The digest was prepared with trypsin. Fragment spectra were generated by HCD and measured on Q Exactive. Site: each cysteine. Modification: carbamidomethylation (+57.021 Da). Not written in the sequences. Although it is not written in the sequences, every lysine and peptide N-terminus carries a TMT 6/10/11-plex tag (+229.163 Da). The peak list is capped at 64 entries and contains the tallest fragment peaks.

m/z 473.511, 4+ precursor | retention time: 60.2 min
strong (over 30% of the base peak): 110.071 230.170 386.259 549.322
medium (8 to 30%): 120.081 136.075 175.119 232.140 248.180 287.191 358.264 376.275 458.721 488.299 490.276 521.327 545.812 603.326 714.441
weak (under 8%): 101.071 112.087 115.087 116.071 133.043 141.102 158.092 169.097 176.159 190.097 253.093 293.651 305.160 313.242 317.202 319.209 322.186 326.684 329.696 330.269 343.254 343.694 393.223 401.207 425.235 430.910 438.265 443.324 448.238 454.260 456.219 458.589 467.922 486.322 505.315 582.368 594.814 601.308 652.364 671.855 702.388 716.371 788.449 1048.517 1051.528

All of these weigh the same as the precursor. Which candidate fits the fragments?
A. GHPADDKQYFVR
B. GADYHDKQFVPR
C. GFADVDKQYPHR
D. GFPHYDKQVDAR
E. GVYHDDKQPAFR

E, namely GVYHDDKQPAFR. Matches (b and y ions) = 2 for A, 2 for B, 2 for C, 3 for D and 17 for E.

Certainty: confident, 99%
Peaks accounted for: 101.071 is Q immonium, 110.071 is H immonium, 112.087 is R-NH3 immonium, 120.081 is F immonium, 136.075 is Y immonium, 141.102 is int(PA-CO), 158.092 is y_1-NH3, 169.097 is int(PA), 175.119 is y_1, 230.170 is tag ion, 253.093 is int(HD), 287.191 is b_1, 305.160 is y_2-NH3, 322.186 is y_2, 343.694 is b_4^2, 358.264 is a_2, 386.259 is b_2, 393.223 is y_3, 401.207 is b_5^2, 425.235 is b_7^3, 448.238 is y_9^3, 458.721 is b_6^2, 467.922 is b_8^3, 486.322 is int(KQ), 488.299 is y_6^2, 490.276 is y_4, 521.327 is a_3, 545.812 is y_7^2, 549.322 is b_3, 594.814 is y_8-NH3^2, 601.308 is y_5-NH3, 603.326 is y_8^2, 671.855 is y_9^2, 716.371 is int(DDKQ)